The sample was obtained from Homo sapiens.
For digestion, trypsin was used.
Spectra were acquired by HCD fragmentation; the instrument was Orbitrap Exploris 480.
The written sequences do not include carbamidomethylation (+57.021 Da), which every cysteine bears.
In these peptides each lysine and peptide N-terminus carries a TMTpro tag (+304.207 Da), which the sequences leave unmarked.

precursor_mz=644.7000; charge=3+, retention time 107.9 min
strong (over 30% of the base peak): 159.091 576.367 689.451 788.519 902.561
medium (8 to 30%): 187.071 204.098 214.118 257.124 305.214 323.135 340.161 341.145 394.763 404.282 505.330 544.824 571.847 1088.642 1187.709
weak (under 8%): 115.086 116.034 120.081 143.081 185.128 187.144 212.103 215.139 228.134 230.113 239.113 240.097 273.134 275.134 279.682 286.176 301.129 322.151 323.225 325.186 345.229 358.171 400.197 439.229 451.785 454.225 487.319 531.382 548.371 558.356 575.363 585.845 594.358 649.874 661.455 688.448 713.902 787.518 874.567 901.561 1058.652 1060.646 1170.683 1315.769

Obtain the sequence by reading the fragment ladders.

The precursor ion (m/z 644.7000, charge 3+) has a neutral mass of 1931.078 Da.

Reading from the N-terminal end, the b series starts at a proton (1.007):
b1 404.282: +403.275 = V with the terminal +304.21
b2 505.330: +101.048 = T
b3 576.367: +71.037 = A
b4 689.451: +113.084 = L/I
b5 788.519: +99.068 = V
b6 902.561: +114.042 = N
b7 1088.642: +186.081 = W
b8 1187.709: +99.067 = V
b9 1315.769: +128.060 = Q
The whole peptide (MH+ - H2O) lies 598.31 above the last b ion, matching a gap (residues unknown)

Result: VTALVNWVQ[598.31 Da], incomplete where a mass is shown. Leu and Ile weigh the same, so both are written L.

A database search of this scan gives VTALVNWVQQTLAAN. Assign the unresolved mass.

598.31 = QTLAAN (calculated 598.307)
The peptide's calculated mass is 1931.080 Da.

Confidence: 0.99
Peak labels:
- b4, 689.45
- imm W, 159.09
- b6, 902.56
- b3, 576.37
- b5, 788.52
- y2, 204.10
- y2-NH3, 187.07
- b7, 1088.64
- b1, 404.28
- b8, 1187.71
- internal QQT-H2O, 340.16
- b2, 505.33
- tag ion, 305.21
- y3-H2O, 257.12
- internal VN, 214.12
- internal NW-CO, 273.13
- internal VNW, 400.20
- internal QT-H2O, 212.10
- internal NW, 301.13
- a4, 661.46
- internal VQ, 228.13
- a7, 1060.65
- b3-H2O, 558.36
- internal AA-CO, 115.09
- internal QQT, 358.17
- a6, 874.57
- internal QT, 230.11
- b2-H2O, 487.32
- internal AA, 143.08
- y3, 275.13
- internal TL-CO, 187.14
- internal TAL, 286.18
- b8-NH3, 1170.68
- internal TL, 215.14
- a3, 548.37
- b9, 1315.77
- internal AL, 185.13
- y1-NH3, 116.03